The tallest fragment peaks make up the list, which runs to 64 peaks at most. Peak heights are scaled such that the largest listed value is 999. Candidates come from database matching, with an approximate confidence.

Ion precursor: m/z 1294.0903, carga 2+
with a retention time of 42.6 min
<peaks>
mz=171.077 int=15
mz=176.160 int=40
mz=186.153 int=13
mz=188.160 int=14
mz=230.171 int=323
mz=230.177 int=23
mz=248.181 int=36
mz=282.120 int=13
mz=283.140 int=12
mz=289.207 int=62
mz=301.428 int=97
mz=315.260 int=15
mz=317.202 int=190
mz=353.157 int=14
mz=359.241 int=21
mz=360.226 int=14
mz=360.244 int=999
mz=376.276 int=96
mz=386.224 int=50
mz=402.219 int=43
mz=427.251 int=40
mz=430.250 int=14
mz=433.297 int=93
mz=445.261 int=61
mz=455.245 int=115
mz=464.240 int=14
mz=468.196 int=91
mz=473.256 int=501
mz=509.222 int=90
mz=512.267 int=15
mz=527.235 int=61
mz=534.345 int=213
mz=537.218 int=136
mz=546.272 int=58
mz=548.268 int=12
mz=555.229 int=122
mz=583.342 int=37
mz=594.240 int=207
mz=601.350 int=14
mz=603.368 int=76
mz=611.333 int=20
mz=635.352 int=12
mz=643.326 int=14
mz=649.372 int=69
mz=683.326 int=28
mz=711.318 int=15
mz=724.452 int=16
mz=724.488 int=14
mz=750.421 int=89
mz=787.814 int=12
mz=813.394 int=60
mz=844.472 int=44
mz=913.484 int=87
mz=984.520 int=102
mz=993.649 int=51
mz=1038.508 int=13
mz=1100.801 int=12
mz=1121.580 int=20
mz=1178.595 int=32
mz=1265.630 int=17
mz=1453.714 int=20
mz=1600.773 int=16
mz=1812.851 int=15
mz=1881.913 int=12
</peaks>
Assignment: [TMT6plex]-SC[Trioxidation]SGVM[Oxidation]EFSTSGHAYTDTGK[TMT6plex]
ID confidence: 90%
Next best: none found
Modified residues: a TMT 6/10/11-plex tag on the N-terminus, trioxidation on C2, oxidation on M6 and a TMT 6/10/11-plex tag on K20
Mass error: +1.6 ppm
Matched intensity: 44%
Cleavages seen: 16 of 19
Protein: Non-selective voltage-gated ion channel VDAC3 (Vdac3, Q5EBQ0)
Taxon: Mus musculus
Measured neutral mass: 2586.166 Da
Annotated peaks:
230.171  cleaved tag
534.345  y3
594.240  b4-H2O
317.202  b1
537.218  b3-H2O
555.229  b3
984.520  y7
376.276  y1
433.297  y2
468.196  b2
750.421  y5
913.484  y6
649.372  y4
289.207  a1
527.235  a3
1178.595  y9
683.326  a5
1453.714  y12
1121.580  y8
1265.630  y10
1600.773  y13
711.318  b5
1812.851  y15-CH4SO
353.157  internal-SGHA
282.120  internal-SGH

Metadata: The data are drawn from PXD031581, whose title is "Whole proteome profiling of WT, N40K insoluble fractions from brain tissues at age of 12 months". Sample: Mus musculus. Recorded for this sample: run type: fraction series; material: hippocampus; time: 12 months of age; extract: RIPA-insoluble fraction (8 M urea, 2% SDS); tmt mix: wild type and N40K transgenic; fraction: 35. The enzyme used for digestion was trypsin. Which instrument and fragmentation? Q Exactive HF and HCD.